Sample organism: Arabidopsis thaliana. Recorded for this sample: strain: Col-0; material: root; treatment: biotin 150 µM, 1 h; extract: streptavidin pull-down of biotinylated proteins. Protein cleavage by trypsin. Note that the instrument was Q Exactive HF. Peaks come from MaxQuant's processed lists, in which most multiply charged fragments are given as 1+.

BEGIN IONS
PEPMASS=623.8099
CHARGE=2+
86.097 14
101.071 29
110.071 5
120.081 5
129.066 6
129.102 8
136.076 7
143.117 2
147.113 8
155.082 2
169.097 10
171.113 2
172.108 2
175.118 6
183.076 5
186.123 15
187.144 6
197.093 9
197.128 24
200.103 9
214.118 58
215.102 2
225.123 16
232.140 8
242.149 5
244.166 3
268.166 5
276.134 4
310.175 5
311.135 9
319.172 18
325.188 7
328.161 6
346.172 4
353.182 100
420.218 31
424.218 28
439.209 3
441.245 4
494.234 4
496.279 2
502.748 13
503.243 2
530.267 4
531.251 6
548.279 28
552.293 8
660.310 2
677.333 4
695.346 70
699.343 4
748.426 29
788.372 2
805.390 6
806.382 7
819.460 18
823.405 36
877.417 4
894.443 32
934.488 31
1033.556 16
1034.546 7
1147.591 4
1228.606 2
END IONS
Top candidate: [Gln->pyro-Glu]-QIQAQFQTSGR, probability 99%
Mods: cyclisation to pyroglutamate on the N-terminus
Formula: C53H83N17O18
Calculated mass: 1245.6102 Da
Error: -4.0 ppm
Share of listed intensity explained: 64%
Bond coverage: 9 of 10
Measured neutral mass: 1245.605 Da
Residues whose order the peaks leave open: Q1-I2
Fragment assignments:
m/z 86.10: imm. L/I
m/z 101.07: imm. Q
m/z 120.08: imm. F
m/z 172.11: int. QA-CO
m/z 175.12: y1
m/z 197.13: a2
m/z 200.10: int. QA
m/z 225.12: b2
m/z 232.14: y2
m/z 242.15: int. IQ
m/z 276.13: int. QF
m/z 319.17: y3
m/z 325.19: a3
m/z 328.16: int. QAQ
m/z 353.18: b3
m/z 420.22: y4
m/z 424.22: b4
m/z 439.21: y8-NH3++
m/z 441.25: int. IQAQ
m/z 502.75: y9-H2O++
m/z 503.24: y9-NH3++
m/z 530.27: y5-H2O
m/z 531.25: y5-NH3
m/z 548.28: y5
m/z 677.33: y6-H2O
m/z 695.35: y6
m/z 699.34: b6
m/z 805.39: y7-H2O
m/z 806.38: y7-NH3
m/z 823.41: y7
m/z 877.42: y8-NH3
m/z 894.44: y8